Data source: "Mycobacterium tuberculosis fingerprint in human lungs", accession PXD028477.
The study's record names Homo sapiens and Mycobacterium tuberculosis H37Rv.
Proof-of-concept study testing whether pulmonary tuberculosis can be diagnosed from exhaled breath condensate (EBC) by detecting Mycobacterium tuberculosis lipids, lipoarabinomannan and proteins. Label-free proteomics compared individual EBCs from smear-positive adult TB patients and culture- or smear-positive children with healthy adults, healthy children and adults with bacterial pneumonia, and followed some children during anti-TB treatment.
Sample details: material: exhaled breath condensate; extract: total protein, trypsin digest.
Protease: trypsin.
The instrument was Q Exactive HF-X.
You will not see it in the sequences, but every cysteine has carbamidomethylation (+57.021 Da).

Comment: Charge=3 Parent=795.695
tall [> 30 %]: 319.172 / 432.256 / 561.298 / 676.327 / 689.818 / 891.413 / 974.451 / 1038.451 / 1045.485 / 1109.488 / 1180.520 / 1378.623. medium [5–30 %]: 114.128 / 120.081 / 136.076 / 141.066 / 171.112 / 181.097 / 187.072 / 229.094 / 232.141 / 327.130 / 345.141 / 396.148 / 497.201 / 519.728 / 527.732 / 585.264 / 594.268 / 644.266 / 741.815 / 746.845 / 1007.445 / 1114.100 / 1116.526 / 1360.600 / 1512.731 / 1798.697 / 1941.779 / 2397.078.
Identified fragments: 120.081 (immonium F), 187.072 (b2), 229.094 (internal NN), 232.141 (y2), 319.172 (y3), 327.130 (b4-H2O), 345.141 (b4), 432.256 (y4), 519.728 (y9^2+), 561.298 (y5), 676.327 (y6), 689.818 (y13^2+), 746.845 (y14^2+), 891.413 (y8), 974.451 (y9-CH4SO), 1007.445 (b10), 1038.451 (y9), 1045.485 (y10-CH4SO), 1109.488 (y10), 1116.526 (y11-CH4SO), 1180.520 (y11), 1360.600 (y13-H2O), 1378.623 (y13)
Interpretation: ADGTSTFVNNPTAAM(+15.99)SQDELSGR
Confidence in the match: 0.99
Calculated mass: 2384.0550 Da
Explained intensity: 72%
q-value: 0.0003
Neutral mass: 2384.063 Da
Order taken from the database: A1-D2, G3-T4, S5-N9, P11-T12, S16-Q17, G22-R23